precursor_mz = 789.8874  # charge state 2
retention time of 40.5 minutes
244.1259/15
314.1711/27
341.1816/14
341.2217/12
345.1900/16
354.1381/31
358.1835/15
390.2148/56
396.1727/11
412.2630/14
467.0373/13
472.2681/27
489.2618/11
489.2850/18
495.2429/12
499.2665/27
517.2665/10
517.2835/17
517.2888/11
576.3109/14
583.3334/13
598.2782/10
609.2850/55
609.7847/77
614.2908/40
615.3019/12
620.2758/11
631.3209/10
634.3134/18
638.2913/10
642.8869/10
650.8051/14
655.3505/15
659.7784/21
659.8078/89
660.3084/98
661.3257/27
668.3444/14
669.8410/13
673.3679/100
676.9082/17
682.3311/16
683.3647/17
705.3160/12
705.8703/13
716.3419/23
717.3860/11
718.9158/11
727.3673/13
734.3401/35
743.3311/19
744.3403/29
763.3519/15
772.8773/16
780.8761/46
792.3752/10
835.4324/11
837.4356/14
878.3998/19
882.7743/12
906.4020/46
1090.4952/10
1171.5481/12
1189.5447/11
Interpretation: LFTHDEYPSVWGK
Est. probability: 99%
Mods: none; Bond coverage: 9 of 12; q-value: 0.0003; Neutral mass: 1577.760 Da; Order not fixed by the main ion series: L1-F2, W11-K13
Explained peaks:
390.21	y3
489.29	y4
499.27	b4
576.31	y5
609.29	y10^2
609.78	y10^2+i
614.29	b5
650.81	y11-H2O^2
655.35	y6-H2O
659.81	y11^2
660.31	y11^2+i
673.37	y6
743.33	b6
780.88	precursor-H2O^2
878.40	a7
906.40	b7
1090.50	b9
1171.55	b10-H2O
1189.54	b10

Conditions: The sample derives from Phocaeicola dorei CL02T00C15. Conditions of this sample: strain: CL02T00C15; medium: SAB+ broth. Proteins were cut into peptides with trypsin. Instrument | timsTOF Pro.